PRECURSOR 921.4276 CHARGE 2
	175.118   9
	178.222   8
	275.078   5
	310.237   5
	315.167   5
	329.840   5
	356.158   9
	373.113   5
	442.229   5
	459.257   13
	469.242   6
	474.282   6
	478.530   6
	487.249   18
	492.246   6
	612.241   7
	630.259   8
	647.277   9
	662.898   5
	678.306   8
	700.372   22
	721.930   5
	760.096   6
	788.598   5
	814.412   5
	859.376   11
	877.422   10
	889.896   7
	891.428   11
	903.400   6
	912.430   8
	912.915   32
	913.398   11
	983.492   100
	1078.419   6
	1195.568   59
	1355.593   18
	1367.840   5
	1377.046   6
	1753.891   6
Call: TASNLC(cam)PDPGEPENGKR 0.90
Chemical formula: C74H120N24O29S; Error: +1.8 ppm; Intensity explained: 71%; Cleavages seen: 6 of 16; Observed mass: 1840.841 Da; Stretches of unproven order: T1-L5, P7-D8, P9-E11, P12-E13, N14-K16
Fragment matches: 983.492 (y9); 1195.568 (y11); 912.915 (p-NH3^2); 700.372 (y6); 1355.593 (y12); 487.249 (b5); 459.257 (a5); 859.376 (b8); 356.158 (b4-H2O); 647.277 (b6); 175.118 (y1); 912.430 (p-H2O^2); 630.259 (b6-NH3); 678.306 (y12^2); 492.246 (y9^2); 469.242 (b5-H2O); 474.282 (y4); 315.167 (int(SNL))

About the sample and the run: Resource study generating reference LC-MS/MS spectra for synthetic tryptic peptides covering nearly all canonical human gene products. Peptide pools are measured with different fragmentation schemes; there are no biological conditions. Conditions of this sample: run type: standard. Fragmented using HCD. Sample: chemically synthesised peptides.